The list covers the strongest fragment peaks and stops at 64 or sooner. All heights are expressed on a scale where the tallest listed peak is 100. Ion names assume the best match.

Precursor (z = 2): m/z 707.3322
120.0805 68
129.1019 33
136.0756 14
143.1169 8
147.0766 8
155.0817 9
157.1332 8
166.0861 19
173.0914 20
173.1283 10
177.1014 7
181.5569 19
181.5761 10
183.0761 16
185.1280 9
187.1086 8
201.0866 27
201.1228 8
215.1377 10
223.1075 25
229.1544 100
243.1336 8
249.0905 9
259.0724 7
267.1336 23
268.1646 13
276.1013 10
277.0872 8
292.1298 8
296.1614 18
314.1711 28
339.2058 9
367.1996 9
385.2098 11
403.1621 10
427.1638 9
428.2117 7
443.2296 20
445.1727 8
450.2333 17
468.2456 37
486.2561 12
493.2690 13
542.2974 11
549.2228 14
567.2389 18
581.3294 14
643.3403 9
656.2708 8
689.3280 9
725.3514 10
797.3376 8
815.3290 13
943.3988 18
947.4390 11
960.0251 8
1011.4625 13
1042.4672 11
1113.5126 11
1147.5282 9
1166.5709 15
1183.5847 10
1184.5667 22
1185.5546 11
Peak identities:
267.13: y2
567.24: y5
815.33: y7
201.09: b2
314.17: b3
385.21: b4
486.26: b5
1147.53: b11
183.08: b2-H2O
296.16: b3-H2O
367.20: b4-H2O
468.25: b5-H2O
581.33: b6-H2O
173.09: a2
120.08: imm. F
Rank 1: EALATITM(ox)QDGFT
Estimated probability: 99%
Mods: oxidation on M8
Formula: C60H96N14O23S
Monoisotopic mass: 1412.6493 Da
Precursor error: +0.4 ppm
Intensity explained: 33%
Cleavages seen: 7 of 12
From protein: Myelin and lymphocyte protein (MAL, P21145)
Location: 106-118
Specificity: one end was not made by the enzyme
Stretches of unproven order: E1-A2, T7-M8, Q9-G11, F12-T13

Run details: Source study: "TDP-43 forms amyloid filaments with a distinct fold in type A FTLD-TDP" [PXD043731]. Organism(s): Homo sapiens. The proteins were cleaved with chymotrypsin. Instrument: Orbitrap Eclipse, HCD.